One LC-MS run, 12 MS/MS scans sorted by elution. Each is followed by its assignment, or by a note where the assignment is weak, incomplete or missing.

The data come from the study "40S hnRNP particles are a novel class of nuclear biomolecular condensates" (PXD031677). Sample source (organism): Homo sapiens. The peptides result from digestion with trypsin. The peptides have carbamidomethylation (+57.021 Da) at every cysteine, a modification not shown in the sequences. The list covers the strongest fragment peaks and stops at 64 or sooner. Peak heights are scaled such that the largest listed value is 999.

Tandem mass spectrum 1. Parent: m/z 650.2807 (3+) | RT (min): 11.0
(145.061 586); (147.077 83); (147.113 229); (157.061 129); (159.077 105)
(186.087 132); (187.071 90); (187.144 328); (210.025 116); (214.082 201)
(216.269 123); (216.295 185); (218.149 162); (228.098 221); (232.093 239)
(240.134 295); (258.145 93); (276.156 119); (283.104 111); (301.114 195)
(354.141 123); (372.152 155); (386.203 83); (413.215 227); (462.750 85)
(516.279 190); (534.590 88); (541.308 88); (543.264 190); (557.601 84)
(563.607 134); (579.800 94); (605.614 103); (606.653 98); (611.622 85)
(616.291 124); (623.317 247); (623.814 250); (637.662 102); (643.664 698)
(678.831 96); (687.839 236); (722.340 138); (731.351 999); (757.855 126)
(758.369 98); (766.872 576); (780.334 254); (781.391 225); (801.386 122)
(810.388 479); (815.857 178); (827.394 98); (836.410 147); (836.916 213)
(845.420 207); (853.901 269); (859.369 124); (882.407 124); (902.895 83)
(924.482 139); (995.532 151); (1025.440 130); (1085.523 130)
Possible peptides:
1) SGSSASESYAGS[Phospho]EKKHEK [0.95]
Explained intensity: 53%
Species: Homo sapiens
Order not shown by the fragments: S1-G2, S6-K14
Matched peaks: 145.06 = b2, 147.11 = y1, 159.08 = SA internal, 214.08 = b3-H2O, 232.09 = b3, 258.15 = y2-H2O, 276.16 = y2, 301.11 = b4-H2O, 372.15 = b5-H2O, 413.22 = y3, 462.75 = y8-H3PO4 2+, 541.31 = y4, 579.80 = y10-H3PO4 2+, 623.32 = y11-H3PO4 2+, 623.81 = y11-H3PO4 2+ isotope, 687.84 = y12-H3PO4 2+, 731.35 = y13-H3PO4 2+, 766.87 = y14-H3PO4 2+, 780.33 = y13 2+, 810.39 = y15-H3PO4 2+, 815.86 = y14 2+, 853.90 = y16-H3PO4 2+, 859.37 = y15 2+, 882.41 = y17-H3PO4 2+, 902.90 = y16 2+, 924.48 = y8-H3PO4, 995.53 = y9-H3PO4

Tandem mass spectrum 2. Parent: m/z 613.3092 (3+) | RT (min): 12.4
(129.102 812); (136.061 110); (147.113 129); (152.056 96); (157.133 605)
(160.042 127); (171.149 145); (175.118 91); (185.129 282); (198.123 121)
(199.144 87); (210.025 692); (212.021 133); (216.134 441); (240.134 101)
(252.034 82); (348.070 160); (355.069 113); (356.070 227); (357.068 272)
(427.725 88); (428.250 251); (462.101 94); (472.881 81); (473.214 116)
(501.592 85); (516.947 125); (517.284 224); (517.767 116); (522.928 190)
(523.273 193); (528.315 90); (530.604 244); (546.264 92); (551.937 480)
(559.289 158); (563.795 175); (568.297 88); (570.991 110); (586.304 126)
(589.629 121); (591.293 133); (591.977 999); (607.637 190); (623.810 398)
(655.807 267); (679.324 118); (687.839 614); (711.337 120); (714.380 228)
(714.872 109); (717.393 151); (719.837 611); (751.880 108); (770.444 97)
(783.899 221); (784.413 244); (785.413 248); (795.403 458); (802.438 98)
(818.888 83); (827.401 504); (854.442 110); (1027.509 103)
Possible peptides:
1) ALSKQEM[Oxidation]ASASSSQR[Dimethyl]GR [0.25]
Matched peaks: 157.13 = a2, 175.12 = y1, 185.13 = b2, 473.21 = b9-NH3 2+, 517.77 = y10 2+, 522.93 = y14 3+, 528.32 = b5, 551.94 = y15 3+, 559.29 = y11-CH4SO 2+, 589.63 = y16 3+, 591.29 = y11 2+, 591.98 = precursor-CH4SO 3+, 607.64 = precursor-NH3 3+, 623.81 = y12-CH4SO 2+, 655.81 = y12 2+, 687.84 = y13-CH4SO 2+, 711.34 = y13-NH3 2+, 719.84 = y13 2+, 751.88 = y14-CH4SO 2+, 783.90 = y14 2+, 795.40 = y15-CH4SO 2+, 818.89 = y15-NH3 2+, 827.40 = y15 2+

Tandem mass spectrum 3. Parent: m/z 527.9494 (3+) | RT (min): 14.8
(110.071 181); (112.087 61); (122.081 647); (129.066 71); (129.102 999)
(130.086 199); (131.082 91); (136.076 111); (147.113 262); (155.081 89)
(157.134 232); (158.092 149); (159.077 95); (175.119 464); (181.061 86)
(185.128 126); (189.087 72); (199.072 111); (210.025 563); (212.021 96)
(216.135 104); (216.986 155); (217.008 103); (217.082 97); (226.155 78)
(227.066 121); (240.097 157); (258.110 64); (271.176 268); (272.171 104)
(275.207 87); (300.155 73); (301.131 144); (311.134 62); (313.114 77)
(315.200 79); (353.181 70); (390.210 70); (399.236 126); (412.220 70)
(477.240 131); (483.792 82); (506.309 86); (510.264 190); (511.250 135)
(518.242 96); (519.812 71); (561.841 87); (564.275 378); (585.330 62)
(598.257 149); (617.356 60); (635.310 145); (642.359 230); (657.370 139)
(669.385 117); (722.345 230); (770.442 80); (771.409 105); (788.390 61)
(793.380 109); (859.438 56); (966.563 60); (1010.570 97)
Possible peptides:
1) EDSQRP[Oxidation]GAHLTVKK [0.30]
2) EDSQRPGAH[Oxidation]LTVKK [0.10]
Matched peaks, taking the likeliest candidate: 110.07 = immonium H, 112.09 = immonium R-NH3, 129.10 = y1-H2O, 130.09 = y1-NH3, 147.11 = y1, 217.08 = a2, 227.07 = b2-H2O, 275.21 = y2, 483.79 = y9 2+, 561.84 = y10 2+, 598.26 = b5-H2O, 617.36 = y11-NH3 2+, 669.39 = y12 2+, 966.56 = y9

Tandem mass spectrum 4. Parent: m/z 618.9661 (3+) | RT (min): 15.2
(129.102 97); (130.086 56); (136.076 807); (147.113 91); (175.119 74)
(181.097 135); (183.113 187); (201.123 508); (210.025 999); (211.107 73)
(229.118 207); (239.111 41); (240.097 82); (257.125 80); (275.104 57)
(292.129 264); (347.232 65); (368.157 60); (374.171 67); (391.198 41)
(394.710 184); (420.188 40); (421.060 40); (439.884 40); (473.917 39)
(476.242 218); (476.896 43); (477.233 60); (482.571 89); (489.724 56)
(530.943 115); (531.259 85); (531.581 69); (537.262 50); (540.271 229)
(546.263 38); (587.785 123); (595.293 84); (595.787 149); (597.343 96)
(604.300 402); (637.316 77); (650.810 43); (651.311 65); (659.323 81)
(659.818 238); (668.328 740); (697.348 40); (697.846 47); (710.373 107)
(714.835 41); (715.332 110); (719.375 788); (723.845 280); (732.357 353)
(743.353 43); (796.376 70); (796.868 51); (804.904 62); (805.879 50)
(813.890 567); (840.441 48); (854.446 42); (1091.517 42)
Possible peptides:
1) EVYQQQQYGSGGR[Dimethyl]GNR [0.80]
Matched peaks: 136.08 = immonium Y, 175.12 = y1, 201.12 = a2, 211.11 = b2-H2O, 229.12 = b2, 257.13 = QQ internal, 292.13 = YQ internal, 374.17 = b3-H2O, 391.20 = VYQ internal, 394.71 = y8 2+, 420.19 = YQQ internal, 476.24 = y9 2+, 540.27 = y10 2+, 595.29 = y11-H2O 2+, 595.79 = y11-NH3 2+, 604.30 = y11 2+, 659.32 = y12-H2O 2+, 659.82 = y12-NH3 2+, 668.33 = y12 2+, 723.85 = y13-NH3 2+, 732.36 = y13 2+, 813.89 = y14 2+

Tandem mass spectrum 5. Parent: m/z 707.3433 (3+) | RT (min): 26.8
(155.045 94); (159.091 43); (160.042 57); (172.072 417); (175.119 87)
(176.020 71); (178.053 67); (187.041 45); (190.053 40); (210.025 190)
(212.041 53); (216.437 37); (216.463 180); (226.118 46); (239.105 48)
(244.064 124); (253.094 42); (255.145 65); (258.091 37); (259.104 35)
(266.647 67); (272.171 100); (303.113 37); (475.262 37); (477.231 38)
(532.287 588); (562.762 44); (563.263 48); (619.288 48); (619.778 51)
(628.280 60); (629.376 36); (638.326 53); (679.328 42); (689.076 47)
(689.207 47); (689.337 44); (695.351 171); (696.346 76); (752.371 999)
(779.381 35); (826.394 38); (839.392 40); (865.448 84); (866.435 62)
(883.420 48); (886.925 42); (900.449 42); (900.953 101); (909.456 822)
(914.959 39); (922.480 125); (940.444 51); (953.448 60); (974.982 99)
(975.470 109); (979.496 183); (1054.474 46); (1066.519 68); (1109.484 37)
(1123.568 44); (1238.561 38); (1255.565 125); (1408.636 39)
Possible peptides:
1) GNMPQR[Dimethyl]GGGGGGSGGIGYPYPR [0.80]
Matched peaks: 155.05 = b2-NH3, 172.07 = b2, 175.12 = y1, 226.12 = PQ internal, 255.15 = y2-NH3, 259.10 = GGGS internal, 266.65 = y4 2+, 272.17 = y2, 303.11 = b3, 532.29 = y4, 619.29 = b15-H2O 2+, 619.78 = b15-NH3 2+, 628.28 = b15 2+, 695.35 = y5, 752.37 = y6, 826.39 = b8, 865.45 = y7, 883.42 = b9, 900.45 = y19-H2O 2+, 900.95 = y19-NH3 2+, 909.46 = y19 2+, 922.48 = y8, 940.44 = b10, 974.98 = y20 2+, 979.50 = y9, 1054.47 = b12, 1066.52 = y10, 1123.57 = y11, 1255.57 = b15, 1408.64 = y16

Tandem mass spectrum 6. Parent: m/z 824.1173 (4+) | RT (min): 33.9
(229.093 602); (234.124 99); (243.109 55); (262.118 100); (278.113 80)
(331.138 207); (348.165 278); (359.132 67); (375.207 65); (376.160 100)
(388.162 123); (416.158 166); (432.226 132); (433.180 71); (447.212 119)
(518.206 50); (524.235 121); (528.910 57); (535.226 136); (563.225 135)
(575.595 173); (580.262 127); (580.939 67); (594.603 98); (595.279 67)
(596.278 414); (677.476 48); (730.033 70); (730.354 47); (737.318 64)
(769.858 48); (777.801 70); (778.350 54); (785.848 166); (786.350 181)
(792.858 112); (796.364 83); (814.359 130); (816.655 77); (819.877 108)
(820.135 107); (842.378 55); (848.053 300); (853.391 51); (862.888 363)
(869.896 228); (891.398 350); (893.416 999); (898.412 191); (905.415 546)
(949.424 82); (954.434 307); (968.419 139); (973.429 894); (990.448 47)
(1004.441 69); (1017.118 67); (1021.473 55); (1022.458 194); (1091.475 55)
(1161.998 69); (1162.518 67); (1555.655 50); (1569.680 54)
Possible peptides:
1) GGNFGFGDSR[Dimethyl]GGGGNFGPGPGSNFRGGSDGYGSGR [0.30]
Matched peaks: 229.09 = b3, 234.12 = NF-CO internal, 262.12 = NF internal, 278.11 = GYG internal, 348.17 = a4, 359.13 = b4-NH3, 376.16 = b4, 416.16 = b5-NH3, 433.18 = b5, 524.24 = y16 3+, 563.23 = b6-NH3, 575.60 = y18 3+, 580.26 = b6, 594.60 = y19 3+, 596.28 = y6, 737.32 = y15 2+, 785.85 = y16 2+, 786.35 = y16 2+ isotope, 814.36 = y17 2+, 848.05 = y27 3+, 853.39 = b19-H2O 2+, 862.89 = y18 2+, 891.40 = y19 2+, 905.42 = y29 3+, 954.43 = y30 3+, 973.43 = b31 3+, 1022.46 = y32 3+, 1569.68 = b17

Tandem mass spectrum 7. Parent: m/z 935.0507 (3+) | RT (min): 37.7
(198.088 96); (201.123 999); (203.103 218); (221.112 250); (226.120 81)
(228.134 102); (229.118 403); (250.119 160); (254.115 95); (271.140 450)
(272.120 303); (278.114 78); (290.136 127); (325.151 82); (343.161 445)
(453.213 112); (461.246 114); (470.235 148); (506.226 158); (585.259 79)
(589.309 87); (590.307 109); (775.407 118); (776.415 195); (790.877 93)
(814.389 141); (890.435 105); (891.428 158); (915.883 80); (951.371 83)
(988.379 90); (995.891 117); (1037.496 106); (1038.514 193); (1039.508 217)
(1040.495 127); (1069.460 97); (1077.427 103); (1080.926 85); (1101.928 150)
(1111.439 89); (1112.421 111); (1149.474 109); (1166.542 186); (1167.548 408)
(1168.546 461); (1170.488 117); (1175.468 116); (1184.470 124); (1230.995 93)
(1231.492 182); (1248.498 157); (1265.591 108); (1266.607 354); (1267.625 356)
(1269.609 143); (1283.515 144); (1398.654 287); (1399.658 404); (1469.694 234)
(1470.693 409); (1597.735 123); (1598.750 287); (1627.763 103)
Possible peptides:
1) DLNYCFSGMSDHRYGDGGSTFQSTT [0.90]
Explained intensity: 33%
Species: Homo sapiens
Order not shown by the fragments: D1-L2, F6-S10, D11-G17, G18-F21
Matched peaks: 201.12 = a2, 203.10 = y2-H2O, 221.11 = y2, 229.12 = b2, 290.14 = y3-H2O, 325.15 = b3-H2O, 343.16 = b3, 506.23 = b4, 951.37 = b16-NH3 2+, 988.38 = b17 2+, 1069.46 = y20 2+, 1101.93 = b20-H2O 2+, 1149.47 = y21 2+, 1175.47 = b10, 1184.47 = b21 2+, 1231.00 = y22 2+, 1231.49 = y22 2+ isotope, 1248.50 = b22 2+, 1283.52 = b23-NH3 2+

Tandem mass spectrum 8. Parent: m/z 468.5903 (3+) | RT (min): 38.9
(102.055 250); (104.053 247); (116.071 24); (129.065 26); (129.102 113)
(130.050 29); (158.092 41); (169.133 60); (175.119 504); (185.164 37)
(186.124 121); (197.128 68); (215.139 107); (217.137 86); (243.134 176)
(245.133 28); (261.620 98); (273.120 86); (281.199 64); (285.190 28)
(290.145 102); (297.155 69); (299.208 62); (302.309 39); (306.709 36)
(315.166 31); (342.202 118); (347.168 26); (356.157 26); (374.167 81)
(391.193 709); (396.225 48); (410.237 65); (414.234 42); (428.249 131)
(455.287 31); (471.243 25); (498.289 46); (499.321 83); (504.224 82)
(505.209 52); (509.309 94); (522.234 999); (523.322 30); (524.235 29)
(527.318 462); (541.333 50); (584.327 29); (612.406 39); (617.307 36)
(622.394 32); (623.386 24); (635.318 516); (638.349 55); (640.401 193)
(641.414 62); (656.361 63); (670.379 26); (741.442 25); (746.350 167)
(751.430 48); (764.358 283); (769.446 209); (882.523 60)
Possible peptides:
1) GKIEVIEIMTDR [0.99]
Explained intensity: 86%
Order not shown by the fragments: G1-K2
Matched peaks: 102.06 = immonium E, 104.05 = immonium M, 158.09 = y1-NH3, 175.12 = y1, 186.12 = b2, 215.14 = IE-CO internal, 217.14 = IM-CO internal, 243.13 = IE internal, 245.13 = IM internal, 261.62 = y4 2+, 273.12 = y2-NH3, 281.20 = b3-H2O, 290.15 = y2, 299.21 = b3, 342.20 = IEV internal, 374.17 = y3-NH3, 391.19 = y3, 410.24 = b4-H2O, 428.25 = b4, 455.29 = IEVI internal, 471.24 = EVIE internal, 498.29 = b9-H2O 2+, 499.32 = a5, 504.22 = y4-H2O, 505.21 = y4-NH3, 509.31 = b5-H2O, 522.23 = y4, 527.32 = b5, 612.41 = a6, 617.31 = y5-H2O, 622.39 = b6-H2O, 635.32 = y5, 640.40 = b6, 746.35 = y6-H2O, 751.43 = b7-H2O, 764.36 = y6, 769.45 = b7, 882.52 = b8

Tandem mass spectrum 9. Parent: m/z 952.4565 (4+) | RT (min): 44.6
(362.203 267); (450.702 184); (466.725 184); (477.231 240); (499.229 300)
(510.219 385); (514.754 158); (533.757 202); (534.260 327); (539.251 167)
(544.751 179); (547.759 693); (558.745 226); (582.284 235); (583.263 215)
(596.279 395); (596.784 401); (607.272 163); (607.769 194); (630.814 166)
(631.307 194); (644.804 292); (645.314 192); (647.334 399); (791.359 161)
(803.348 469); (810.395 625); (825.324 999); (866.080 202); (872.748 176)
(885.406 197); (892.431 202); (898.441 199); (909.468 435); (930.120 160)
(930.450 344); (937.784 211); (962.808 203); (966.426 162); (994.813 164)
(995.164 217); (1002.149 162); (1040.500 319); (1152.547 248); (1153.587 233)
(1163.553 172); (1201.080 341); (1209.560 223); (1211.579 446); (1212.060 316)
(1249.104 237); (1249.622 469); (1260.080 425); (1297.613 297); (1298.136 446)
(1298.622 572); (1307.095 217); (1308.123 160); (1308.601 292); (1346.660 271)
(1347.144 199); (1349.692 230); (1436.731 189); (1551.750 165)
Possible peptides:
1) YGPQYGHPPPPPPPPEYGPHADSPVLMVYGLDQSK + a sodium ion in place of a proton (+21.982 Da) (site open) [0.90]
Species: Homo sapiens
Matched peaks: 362.20 = y3, 450.70 = b8 2+, 477.23 = y4, 499.23 = b9 2+, 539.25 = b10-NH3 2+, 547.76 = b10 2+, 583.26 = PQYGH internal, 596.28 = b11 2+, 596.78 = b11 2+ isotope, 644.80 = b12 2+, 647.33 = y6, 803.35 = b7, 810.40 = y7, 872.75 = y24 3+, 885.41 = b25 3+, 892.43 = y8-NH3, 909.47 = y8, 1002.15 = y28 3+, 1040.50 = y9, 1153.59 = y10, 1211.58 = y22 2+, 1260.08 = y23 2+, 1308.60 = y24 2+, 1349.69 = y12, 1436.73 = y13, 1551.75 = y14

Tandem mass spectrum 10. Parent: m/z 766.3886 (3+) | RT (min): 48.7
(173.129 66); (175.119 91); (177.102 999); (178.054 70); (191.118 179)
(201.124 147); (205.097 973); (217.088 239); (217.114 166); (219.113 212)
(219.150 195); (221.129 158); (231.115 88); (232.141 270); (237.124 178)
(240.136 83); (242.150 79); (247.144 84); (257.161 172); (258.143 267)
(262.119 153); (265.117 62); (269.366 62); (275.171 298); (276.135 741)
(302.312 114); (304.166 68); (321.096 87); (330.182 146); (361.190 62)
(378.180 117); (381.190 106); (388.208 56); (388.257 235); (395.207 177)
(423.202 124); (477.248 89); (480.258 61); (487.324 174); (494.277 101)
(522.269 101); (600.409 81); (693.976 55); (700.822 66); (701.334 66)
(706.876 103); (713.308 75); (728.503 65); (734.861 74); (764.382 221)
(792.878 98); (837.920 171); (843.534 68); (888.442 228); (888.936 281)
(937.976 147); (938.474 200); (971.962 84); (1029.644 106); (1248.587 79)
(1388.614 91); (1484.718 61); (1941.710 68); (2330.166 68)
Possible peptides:
1) GFAFVTFDDH[Oxidation]DSVDKIVIQK [0.70]
Matched peaks: 173.13 = VT-CO internal, 177.10 = a2, 191.12 = FA-CO internal, 201.12 = VT internal, 205.10 = b2, 219.11 = FA internal, 219.15 = FV-CO internal, 242.15 = IQ internal, 247.14 = FV internal, 257.16 = y2-H2O, 258.14 = y2-NH3, 275.17 = y2, 276.14 = b3, 388.26 = y3, 395.21 = a4, 423.20 = b4, 487.32 = y4, 494.28 = a5, 522.27 = b5, 600.41 = y5, 706.88 = y12 2+, 728.50 = y6, 764.38 = y13 2+, 837.92 = y14 2+, 843.53 = y7, 888.44 = y15 2+, 888.94 = y15 2+ isotope, 937.98 = y16 2+, 938.47 = y16 2+ isotope

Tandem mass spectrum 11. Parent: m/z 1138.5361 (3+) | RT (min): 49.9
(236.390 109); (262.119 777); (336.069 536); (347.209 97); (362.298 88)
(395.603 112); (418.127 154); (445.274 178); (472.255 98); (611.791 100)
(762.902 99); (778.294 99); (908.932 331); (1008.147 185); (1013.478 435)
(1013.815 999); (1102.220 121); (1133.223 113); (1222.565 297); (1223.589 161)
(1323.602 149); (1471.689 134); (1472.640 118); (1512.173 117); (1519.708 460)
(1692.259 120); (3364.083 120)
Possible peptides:
1) GGFLPPEEIKERFDSNCITPGTEFMDNLAK selected as M+1 [0.85]
Explained intensity: 40%
Species: Homo sapiens
Order not shown by the fragments: G1-F3, P6-N16, C17-I18, P20-T22, E23-D26, N27-K30
Matched peaks: 262.12 = b3, 445.27 = y4, 472.26 = b5, 611.79 = y11 2+, 908.93 = b16 2+, 1222.57 = y11, 1223.59 = b22 2+, 1323.60 = y12, 1519.71 = y26 2+

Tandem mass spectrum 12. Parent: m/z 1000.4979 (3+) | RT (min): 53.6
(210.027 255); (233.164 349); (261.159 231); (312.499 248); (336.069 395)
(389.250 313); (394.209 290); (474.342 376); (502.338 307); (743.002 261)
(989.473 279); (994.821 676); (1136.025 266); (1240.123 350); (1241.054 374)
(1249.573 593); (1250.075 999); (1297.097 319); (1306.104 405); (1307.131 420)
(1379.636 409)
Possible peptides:
1) KLFIGGLSFETTEESLRNYYEQW[Trp->Kynurenin]GK [0.40]
Matched peaks: 233.16 = LF-CO internal, 261.16 = LF internal, 389.25 = b3, 394.21 = y3, 474.34 = a4, 502.34 = b4, 994.82 = precursor-NH3 3+, 1136.03 = y18 2+, 1241.05 = y21-NH3 2+, 1249.57 = y21 2+, 1250.08 = y21 2+ isotope, 1297.10 = y22-H2O 2+, 1306.10 = y22 2+, 1379.64 = y23 2+